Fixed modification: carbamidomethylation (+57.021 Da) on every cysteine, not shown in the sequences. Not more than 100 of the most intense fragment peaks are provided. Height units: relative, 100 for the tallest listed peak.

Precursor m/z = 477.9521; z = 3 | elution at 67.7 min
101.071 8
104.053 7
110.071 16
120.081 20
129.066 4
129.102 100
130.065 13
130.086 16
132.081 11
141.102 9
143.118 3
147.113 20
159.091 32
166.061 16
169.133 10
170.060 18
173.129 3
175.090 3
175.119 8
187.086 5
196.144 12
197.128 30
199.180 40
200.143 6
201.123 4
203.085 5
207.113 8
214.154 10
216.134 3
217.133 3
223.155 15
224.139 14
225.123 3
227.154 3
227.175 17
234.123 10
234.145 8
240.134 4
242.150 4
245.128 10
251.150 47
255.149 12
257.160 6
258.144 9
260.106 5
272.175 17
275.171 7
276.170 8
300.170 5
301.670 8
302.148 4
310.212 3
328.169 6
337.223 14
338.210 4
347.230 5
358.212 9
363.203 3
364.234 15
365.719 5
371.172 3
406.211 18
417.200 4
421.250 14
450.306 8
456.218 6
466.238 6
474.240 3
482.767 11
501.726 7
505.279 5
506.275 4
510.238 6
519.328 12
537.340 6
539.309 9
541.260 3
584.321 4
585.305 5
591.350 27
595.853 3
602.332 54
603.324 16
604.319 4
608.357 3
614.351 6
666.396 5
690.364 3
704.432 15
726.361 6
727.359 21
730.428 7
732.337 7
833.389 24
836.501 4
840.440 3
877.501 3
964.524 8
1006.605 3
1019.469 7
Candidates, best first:
- QLLLSFKPVMQK (high, 99%)
PTMs: none; Elemental formula: C67H114N16O16S; Calculated monoisotopic mass: 1430.8319 Da; Bond coverage: 10 of 11; Protein: Eukaryotic translation initiation factor 4 gamma 2 (EIF4G2, P78344); Protein's organism: Homo sapiens; Measured neutral mass: 1430.834 Da
Assigned peaks: 129.102 = y1-H2O; 602.332 = y5; 147.113 = y1; 120.081 = imm(F); 406.211 = y3; 130.086 = y1-NH3; 224.139 = b2-H2O; 337.223 = b3-H2O; 482.767 = y8^2; 214.154 = a2; 258.144 = y2-NH3; 539.309 = y9^2; 301.670 = y5^2; 964.524 = y8; 450.306 = b4-H2O; 101.071 = a1; 730.428 = y6; 104.053 = imm(M); 275.171 = y2; 257.160 = y2-H2O; 537.340 = b5-H2O; 328.169 = internal-PVM; 505.279 = y4; 585.305 = y5-NH3; 365.719 = y6^2; 338.210 = b3-NH3; 242.150 = b2; 877.501 = y7; 595.853 = y10^2; 225.123 = b2-NH3; 363.203 = internal-SFK
Likely interfering peptide: IHIPFISK, charge 2, m/z 477.79; its peaks: 234.145 = y2; 251.150 = b2; 347.230 = y3; 364.234 = b3; 591.350 = y5; 608.357 = b5; 704.432 = y6

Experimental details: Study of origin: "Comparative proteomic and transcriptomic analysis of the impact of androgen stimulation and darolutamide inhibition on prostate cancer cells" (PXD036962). The sample was prepared from Homo sapiens. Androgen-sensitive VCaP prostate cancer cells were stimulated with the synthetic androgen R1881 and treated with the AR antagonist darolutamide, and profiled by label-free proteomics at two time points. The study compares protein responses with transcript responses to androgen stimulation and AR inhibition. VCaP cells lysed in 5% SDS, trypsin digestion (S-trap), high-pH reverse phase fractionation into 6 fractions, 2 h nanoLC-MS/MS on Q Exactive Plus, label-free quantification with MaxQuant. Sample conditions: strain: VCaP; material: prostate cancer cell line. Cleaved with trypsin. How were the spectra acquired? On Q Exactive Plus, using HCD.